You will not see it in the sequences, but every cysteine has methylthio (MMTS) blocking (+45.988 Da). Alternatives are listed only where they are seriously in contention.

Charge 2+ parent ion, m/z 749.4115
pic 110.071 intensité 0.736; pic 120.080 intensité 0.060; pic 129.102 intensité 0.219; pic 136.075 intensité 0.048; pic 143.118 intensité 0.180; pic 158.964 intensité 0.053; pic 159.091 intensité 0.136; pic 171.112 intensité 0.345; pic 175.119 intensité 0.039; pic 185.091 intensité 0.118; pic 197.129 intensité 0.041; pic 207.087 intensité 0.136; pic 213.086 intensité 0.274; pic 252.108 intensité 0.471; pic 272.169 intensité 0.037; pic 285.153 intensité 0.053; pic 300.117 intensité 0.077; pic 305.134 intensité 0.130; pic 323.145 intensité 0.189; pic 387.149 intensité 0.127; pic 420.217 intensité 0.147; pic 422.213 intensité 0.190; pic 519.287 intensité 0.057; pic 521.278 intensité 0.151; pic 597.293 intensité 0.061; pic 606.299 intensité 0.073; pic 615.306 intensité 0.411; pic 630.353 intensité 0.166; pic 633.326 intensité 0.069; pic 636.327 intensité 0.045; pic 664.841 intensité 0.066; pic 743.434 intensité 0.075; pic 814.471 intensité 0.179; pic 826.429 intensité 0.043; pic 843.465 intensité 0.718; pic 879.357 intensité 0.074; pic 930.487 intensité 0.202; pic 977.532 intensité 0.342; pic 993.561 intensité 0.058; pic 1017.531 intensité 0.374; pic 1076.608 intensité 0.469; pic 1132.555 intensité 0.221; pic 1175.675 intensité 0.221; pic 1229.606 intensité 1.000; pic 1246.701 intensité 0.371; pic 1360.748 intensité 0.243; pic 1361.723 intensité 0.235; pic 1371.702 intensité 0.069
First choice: HNAVVYAIGSTIPR
Posterior probability: 99%
Also possible: none in contention
Elemental formula: C67H108N20O19
Calculated mass: 1496.8100 Da
Intensity explained: 47%
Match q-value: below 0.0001
Protein match: Glutamate synthase [NADH] (GLT1, Q12680)
Location: 1868-1881
Observed mass: 1496.808 Da
Assigned peaks: 175.119 [y_1] | 272.169 [y_2] | 630.353 [y_6] | 743.434 [y_7] | 814.471 [y_8] | 977.532 [y_9] | 1076.608 [y_10] | 1175.675 [y_11] | 1246.701 [y_12] | 1360.748 [y_13] | 252.108 [b_2] | 323.145 [b_3] | 422.213 [b_4] | 521.278 [b_5] | 305.134 [b_3-H2O] | 143.118 [int AV-CO] | 171.112 [int AV] | 285.153 [int NAV] | 110.071 [immonium H] | 136.075 [immonium Y]

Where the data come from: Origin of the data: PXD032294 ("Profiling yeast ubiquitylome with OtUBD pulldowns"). The sample comes from Saccharomyces cerevisiae. Sample details: material: whole cell lysate, affinity pulldown eluate; medium: YPD; time: mid-exponential phase. The digestion used trypsin. The mass spectrometer used for acquisition was Q Exactive.